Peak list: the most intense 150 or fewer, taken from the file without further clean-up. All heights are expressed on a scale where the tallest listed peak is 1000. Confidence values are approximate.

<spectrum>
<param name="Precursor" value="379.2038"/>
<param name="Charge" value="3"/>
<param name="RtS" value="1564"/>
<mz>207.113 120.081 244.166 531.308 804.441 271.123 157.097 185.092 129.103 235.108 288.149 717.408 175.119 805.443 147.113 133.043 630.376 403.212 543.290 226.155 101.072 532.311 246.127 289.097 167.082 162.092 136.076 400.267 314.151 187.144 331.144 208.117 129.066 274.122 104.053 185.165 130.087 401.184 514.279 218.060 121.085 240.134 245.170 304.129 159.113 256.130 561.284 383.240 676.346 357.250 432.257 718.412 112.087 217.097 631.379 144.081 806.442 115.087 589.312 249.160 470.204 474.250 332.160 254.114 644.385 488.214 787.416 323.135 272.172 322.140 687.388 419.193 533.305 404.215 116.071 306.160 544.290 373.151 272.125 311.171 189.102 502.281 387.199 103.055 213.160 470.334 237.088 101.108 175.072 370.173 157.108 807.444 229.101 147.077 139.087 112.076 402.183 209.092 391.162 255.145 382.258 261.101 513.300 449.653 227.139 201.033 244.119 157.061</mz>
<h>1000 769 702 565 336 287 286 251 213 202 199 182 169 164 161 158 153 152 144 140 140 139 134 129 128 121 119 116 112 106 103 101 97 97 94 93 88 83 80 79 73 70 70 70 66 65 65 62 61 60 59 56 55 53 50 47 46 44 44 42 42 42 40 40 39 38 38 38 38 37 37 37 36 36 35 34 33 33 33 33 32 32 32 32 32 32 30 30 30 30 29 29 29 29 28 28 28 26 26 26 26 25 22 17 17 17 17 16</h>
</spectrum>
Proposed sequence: PSFSSVMRPK (secure, 99%)
Molecular formula: C50H82N14O14S
Calculated monoisotopic mass: 1134.5856 Da
Precursor mass error: +3.5 ppm
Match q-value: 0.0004
Taxon: Equus caballus
Observed mass: 1134.590 Da
Stretches of unproven order: P1-S2
Fragment ions:
101.108,imm. K
104.053,imm. M
112.087,imm. R-NH3
120.081,imm. F
121.085,imm. F iso1
129.103,y(1)-H2O
130.087,y(1)-NH3
147.077,internal-SS-CO
147.113,y(1)
157.061,internal-SS-H2O
157.097,a(2)
167.082,b(2)-H2O
175.072,internal-SS
185.092,b(2)
207.113,internal-SF-CO
208.117,internal-SF-CO iso1
217.097,internal-SF-H2O
226.155,y(2)-H2O
227.139,y(2)-NH3
235.108,internal-SF
244.166,y(2)
245.170,y(2) iso1
288.149,internal-MR
304.129,internal-SFS-H2O
314.151,b(3)-H2O
322.140,internal-SFS
332.160,b(3)
382.258,y(3)-H2O
383.240,y(3)-NH3
400.267,y(3)
401.184,b(4)-H2O
419.193,b(4)
474.250,internal-SVMR
488.214,b(5)-H2O
513.300,y(4)-H2O
514.279,y(4)-NH3
531.308,y(4)
532.311,y(4) iso1
630.376,y(5)
631.379,y(5) iso1
717.408,y(6)
718.412,y(6) iso1
787.416,y(7)-NH3
804.441,y(7)
805.443,y(7) iso1
806.442,y(7) iso2
807.444,y(7) iso3

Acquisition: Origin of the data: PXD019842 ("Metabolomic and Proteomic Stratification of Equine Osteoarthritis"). Species of origin: Equus caballus. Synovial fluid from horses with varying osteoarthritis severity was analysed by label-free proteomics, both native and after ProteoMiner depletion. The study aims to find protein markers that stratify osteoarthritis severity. Recorded for this sample: material: synovial fluid; extract: native (no depletion). The protein sample was treated with trypsin for digestion. The peptides were measured on Q Exactive.